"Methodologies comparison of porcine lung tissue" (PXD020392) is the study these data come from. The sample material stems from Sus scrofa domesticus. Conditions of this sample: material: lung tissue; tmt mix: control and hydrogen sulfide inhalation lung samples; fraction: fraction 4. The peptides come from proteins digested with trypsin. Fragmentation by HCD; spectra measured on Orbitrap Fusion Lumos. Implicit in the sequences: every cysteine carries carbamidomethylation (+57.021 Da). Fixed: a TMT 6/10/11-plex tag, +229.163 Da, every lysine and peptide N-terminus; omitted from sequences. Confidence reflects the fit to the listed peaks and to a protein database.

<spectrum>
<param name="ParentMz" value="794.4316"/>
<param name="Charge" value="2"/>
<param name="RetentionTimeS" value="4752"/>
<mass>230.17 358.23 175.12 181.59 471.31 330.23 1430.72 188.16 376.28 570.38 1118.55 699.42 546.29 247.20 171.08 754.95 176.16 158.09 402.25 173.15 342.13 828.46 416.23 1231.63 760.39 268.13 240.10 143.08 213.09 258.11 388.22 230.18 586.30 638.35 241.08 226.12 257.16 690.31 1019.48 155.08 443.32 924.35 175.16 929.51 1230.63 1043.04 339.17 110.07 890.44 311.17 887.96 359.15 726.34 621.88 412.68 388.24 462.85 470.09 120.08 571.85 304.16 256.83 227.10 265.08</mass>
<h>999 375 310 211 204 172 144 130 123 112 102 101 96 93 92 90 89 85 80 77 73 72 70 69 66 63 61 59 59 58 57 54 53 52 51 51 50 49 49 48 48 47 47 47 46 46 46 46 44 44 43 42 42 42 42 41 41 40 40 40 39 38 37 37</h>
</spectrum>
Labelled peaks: 175.12: y1 +R, 402.25: y3 +QV, 760.39: y6 +TQE, 1230.63: y10, 358.23: b1 +Q, 471.31: b2 +L, 570.38: b3 +V, 699.42: b4 +E, 828.46: b5 +E, 929.51: b6 +T, 158.09: y1-NH3, 257.16: y2-NH3, 330.23: a1, 443.32: a2, 359.15: internal ETQ, 230.17: cleaved tag, 1231.63: y10 M+1
Best candidate: QLVEETQEQVR (high)
Molecular formula: C64[13C]4H115N18[15N]O24
Bonds covered: 8 of 10
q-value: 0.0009
Observed mass: 1586.849 Da